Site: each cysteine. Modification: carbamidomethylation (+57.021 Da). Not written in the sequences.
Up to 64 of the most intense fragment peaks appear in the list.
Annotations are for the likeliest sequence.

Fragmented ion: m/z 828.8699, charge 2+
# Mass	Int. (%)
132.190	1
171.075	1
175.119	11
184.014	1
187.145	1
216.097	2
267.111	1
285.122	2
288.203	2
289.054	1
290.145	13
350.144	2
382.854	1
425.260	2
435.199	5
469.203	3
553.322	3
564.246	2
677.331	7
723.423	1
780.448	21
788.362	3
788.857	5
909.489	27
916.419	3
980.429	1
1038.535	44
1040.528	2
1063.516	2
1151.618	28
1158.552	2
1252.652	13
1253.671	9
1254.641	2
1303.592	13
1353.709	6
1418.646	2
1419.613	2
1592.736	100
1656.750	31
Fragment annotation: 175.119: y1 +R, 290.145: y2 +D, 980.429: y8, 435.199: b3 +RYD, 564.246: b4 +E, 677.331: b5 +L, 916.419: y8-CH4SO, 1158.552: y10-CH4SO, 1656.750: precursor
ID: RYDELPPM[+15.9949]YADDR, 90%
Molecular formula: C71H105N19O25S
Calculated mass: 1655.7250 Da
Error: +0.2 ppm
Explained intensity: 20%
From protein: RNA-binding protein 4.1-like isoform X1 (LOC113504925, A0A7E5WR67)
Residues: 194-206
Taxon: Trichoplusia ni
Measured neutral mass: 1655.725 Da

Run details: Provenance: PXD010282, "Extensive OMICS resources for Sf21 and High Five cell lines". The study covers Spodoptera frugiperda and Trichoplusia ni. Conditions of this sample: strain: High Five; material: cells; extract: tryptic peptides, high pH reversed-phase prefractionated; method: MaxQuant Andromeda peak list, HCD FTMS. Digest: trypsin. These are deconvoluted peaks, so an ion of higher charge, the precursor included, can appear at its 1+ m/z.